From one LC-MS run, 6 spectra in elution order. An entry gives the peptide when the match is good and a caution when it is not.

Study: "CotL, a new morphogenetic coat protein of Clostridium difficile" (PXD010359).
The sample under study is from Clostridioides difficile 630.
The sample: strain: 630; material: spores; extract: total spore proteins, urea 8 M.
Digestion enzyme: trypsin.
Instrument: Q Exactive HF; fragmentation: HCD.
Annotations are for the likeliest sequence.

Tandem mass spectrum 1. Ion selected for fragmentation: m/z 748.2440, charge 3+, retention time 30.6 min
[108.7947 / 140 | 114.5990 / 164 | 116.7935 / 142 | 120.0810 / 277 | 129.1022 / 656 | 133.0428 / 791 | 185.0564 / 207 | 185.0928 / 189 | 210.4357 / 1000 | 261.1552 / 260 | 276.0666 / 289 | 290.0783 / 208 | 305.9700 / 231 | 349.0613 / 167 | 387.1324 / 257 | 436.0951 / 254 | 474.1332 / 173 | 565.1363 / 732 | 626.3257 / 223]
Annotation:
ion	m/z
y2 +NK	261.1552
b2 +C[+57.0215]D	276.0666
b3 +C[+57.0215]	436.0951
b4 +E	565.1363
y1-H2O	129.1022
a1	133.0428
int(C[+57.0215]E)	290.0783
int(C[+57.0215]EP)	387.1324
imm F	120.0810
Sequence: C[+57.0215]DC[+57.0215]EPC[+57.0215]EM[+15.9949]DSDEC[+57.0215]FENK selected as M+2
Reliability: more likely than not
Observed mass: 2241.710 Da (M+2 peak)

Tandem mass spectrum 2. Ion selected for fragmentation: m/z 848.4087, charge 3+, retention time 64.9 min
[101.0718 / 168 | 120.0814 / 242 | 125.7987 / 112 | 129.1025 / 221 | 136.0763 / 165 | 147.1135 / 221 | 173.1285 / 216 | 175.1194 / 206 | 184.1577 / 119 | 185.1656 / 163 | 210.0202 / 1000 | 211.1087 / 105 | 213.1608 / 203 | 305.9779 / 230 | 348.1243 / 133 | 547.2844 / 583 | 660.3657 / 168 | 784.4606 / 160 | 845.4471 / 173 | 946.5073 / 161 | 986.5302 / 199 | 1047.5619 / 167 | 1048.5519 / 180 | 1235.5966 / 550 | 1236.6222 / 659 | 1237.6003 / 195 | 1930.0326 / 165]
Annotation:
ion	m/z
y1 +R	175.1194
y5	547.2844
y6 +I	660.3657
y8 +NA	845.4471
y9 +T	946.5073
y10 +T	1047.5619
y12 +GM	1235.5966
imm F	120.0814
Sequence: FTKEEC[+57.0215]GINNIGMTTNAIGLSDR selected as M+2
Reliability: highly likely
Matched intensity: 33% | Protein: GTP 3',8-cyclase (moaA, Q186S0) | Species: Clostridioides difficile | Observed mass: 2542.204 Da (M+2 peak)

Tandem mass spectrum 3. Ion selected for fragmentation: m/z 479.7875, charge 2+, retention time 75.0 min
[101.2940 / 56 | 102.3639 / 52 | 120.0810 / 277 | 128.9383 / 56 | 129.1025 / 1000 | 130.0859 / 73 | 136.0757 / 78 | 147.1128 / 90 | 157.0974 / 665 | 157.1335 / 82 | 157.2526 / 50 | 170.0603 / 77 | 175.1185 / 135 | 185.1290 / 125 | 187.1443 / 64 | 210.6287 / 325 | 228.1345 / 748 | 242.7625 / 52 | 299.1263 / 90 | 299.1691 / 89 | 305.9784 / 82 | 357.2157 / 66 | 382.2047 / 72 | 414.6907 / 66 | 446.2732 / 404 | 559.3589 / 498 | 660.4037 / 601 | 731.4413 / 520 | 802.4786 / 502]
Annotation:
ion	m/z
y1 +R	175.1185
y4 +TVA	446.2732
y5 +I	559.3589
y6 +T	660.4037
y7 +A	731.4413
y8 +A	802.4786
b1 +[+43.0058]-L	157.0974
b2 +A	228.1345
b3 +A	299.1691
y7-H2O^2+	357.2157
b4-H2O	382.2047
a1	129.1025
Sequence: [+43.0058]-LAATITVAR
Reliability: highly likely
Matched intensity: 76% | Protein: Tyrosine--tRNA ligase (tyrS, Q18C40) | Species: Clostridioides difficile | Observed mass: 957.560 Da

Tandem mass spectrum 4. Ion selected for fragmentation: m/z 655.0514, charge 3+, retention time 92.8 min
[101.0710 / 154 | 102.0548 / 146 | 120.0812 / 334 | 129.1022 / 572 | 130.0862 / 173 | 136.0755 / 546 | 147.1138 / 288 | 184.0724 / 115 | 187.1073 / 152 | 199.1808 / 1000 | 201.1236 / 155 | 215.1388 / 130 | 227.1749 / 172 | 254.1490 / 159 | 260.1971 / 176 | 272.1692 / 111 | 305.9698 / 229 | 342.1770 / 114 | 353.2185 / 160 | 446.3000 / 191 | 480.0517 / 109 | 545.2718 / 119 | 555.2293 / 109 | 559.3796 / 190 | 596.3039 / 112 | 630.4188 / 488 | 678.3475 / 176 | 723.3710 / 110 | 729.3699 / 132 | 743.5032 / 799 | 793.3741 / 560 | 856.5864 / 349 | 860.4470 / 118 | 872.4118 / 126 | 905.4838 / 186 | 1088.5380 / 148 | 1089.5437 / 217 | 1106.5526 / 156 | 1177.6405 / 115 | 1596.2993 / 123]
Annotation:
ion	m/z
y1 +K	147.1138
y2 +I	260.1971
y4 +SV	446.3000
y5 +I	559.3796
y6 +A	630.4188
y7 +L	743.5032
y8 +I	856.5864
b2 +LI	227.1749
b6	678.3475
b8 +IN	905.4838
b10 +NS	1106.5526
y1-H2O	129.1022
y1-NH3	130.0862
y4-NH3^2+	215.1388
b10-H2O	1088.5380
b10-NH3	1089.5437
b10-NH3^2+	545.2718
a2	199.1808
int(SV)	187.1073
int(SI)	201.1236
int(INN)	342.1770
imm Q	101.0710
imm E	102.0548
Sequence: LIGEHQINNSILAISVIK selected as M+1
Reliability: almost certain
Matched intensity: 66% | Protein: Dihydrofolate synthase/folylpolyglutamate synthase (folC, Q17ZZ4) | Species: Clostridioides difficile | Observed mass: 1962.132 Da (M+1 peak)

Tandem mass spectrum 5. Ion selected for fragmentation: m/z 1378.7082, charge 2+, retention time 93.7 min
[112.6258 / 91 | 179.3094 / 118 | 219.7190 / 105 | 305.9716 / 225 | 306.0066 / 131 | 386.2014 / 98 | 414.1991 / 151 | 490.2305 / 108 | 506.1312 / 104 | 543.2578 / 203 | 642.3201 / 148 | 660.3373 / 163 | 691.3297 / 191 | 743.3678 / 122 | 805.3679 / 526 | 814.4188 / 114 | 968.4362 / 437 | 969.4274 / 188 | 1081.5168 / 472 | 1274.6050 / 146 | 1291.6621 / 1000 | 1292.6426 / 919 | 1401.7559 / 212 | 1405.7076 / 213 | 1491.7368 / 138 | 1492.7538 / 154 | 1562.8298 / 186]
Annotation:
ion	m/z
y6	691.3297
y7 +N	805.3679
y8 +Y	968.4362
y11 +PIL	1291.6621
b12	1081.5168
b17	1562.8298
y3-H2O	386.2014
b5-H2O	414.1991
b7-H2O	660.3373
Sequence: ASTATFVTAGSSLASLPILYNGTEEQK
Reliability: about even
Observed mass: 2755.402 Da

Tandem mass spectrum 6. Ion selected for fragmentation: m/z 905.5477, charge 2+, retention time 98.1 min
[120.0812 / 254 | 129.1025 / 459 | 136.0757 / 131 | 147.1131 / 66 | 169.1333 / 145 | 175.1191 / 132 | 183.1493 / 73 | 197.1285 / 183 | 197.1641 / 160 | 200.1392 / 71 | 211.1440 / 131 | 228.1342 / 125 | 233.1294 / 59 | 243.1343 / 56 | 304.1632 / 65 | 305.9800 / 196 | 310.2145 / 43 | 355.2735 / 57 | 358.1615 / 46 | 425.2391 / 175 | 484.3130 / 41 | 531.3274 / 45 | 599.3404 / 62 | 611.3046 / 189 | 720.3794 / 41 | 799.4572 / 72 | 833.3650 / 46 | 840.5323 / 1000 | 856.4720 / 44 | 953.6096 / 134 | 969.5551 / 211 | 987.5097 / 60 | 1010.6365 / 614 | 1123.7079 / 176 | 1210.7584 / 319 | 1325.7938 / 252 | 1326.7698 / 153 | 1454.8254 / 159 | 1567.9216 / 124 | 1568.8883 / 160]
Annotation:
ion	m/z
y1 +R	175.1191
y5	531.3274
y8 +PVI	840.5323
y9 +I	953.6096
y10 +G	1010.6365
y11 +L	1123.7079
y12 +S	1210.7584
y13 +D	1325.7938
y14 +E	1454.8254
y15 +L	1567.9216
b3 +KLL	355.2735
b4 +E	484.3130
b5 +D	599.3404
b7 +SL	799.4572
b8 +G	856.4720
b9 +I	969.5551
int(PV-CO)	169.1333
int(IP-CO)	183.1493
int(PV)	197.1285
int(IP)	211.1440
int(LE)	243.1343
int(IPV)	310.2145
int(LED)	358.1615
Sequence: KLLEDSLGIPVILTAAR selected as M+1
Reliability: almost certain
Matched intensity: 63% | Protein: Ferrous iron transport protein B (feoB, Q18C39) | Species: Clostridioides difficile | Observed mass: 1809.081 Da (M+1 peak)